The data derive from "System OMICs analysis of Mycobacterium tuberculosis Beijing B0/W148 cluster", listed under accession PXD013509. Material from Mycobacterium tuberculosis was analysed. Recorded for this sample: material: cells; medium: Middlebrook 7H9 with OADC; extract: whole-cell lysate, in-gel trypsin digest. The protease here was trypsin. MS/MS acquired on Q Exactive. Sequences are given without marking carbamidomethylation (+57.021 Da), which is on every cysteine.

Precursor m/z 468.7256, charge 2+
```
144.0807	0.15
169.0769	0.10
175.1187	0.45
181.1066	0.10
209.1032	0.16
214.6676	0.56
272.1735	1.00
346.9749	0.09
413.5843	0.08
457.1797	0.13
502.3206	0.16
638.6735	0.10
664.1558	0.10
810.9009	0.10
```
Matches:
  HAHGFDPR [fairly high, 90%]
Precursor mass error: +0.5 ppm
Share of listed intensity explained: 56%
Bonds covered: 3 of 7
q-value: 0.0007
Measured neutral mass: 935.437 Da
Order not shown by the fragments: H1-A2, H3-D6
Assigned peaks:
- 272.1735: y2
- 175.1187: y1
- 209.1032: b2
- 457.1797: internal HGFD
- 181.1066: a2